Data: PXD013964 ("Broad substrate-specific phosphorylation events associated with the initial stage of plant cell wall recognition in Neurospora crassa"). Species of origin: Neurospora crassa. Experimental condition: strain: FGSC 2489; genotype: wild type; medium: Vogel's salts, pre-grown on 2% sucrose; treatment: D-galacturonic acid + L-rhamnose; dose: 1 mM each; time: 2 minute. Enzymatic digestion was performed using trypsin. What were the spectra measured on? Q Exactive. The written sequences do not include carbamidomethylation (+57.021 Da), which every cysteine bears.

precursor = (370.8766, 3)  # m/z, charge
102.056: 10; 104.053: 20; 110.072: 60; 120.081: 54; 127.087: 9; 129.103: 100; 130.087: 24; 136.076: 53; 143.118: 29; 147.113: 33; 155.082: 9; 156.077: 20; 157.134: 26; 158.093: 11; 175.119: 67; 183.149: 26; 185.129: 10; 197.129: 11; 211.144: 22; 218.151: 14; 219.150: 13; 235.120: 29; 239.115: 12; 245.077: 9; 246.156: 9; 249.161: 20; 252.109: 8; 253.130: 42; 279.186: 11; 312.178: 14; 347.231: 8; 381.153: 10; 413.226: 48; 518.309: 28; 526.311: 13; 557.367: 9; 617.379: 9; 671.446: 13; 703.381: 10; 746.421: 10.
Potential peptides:
1) LGGHEVPFVR, probability 0.80
Assignments: y1 = 175.119 | y4 = 518.309 | y5 = 617.379 | y6 = 746.421 | y1-NH3 = 158.093 | a2 = 143.118 | internal-GGH = 252.109 | internal-GGHE = 381.153 | imm. E = 102.056 | imm. H = 110.072 | imm. F = 120.081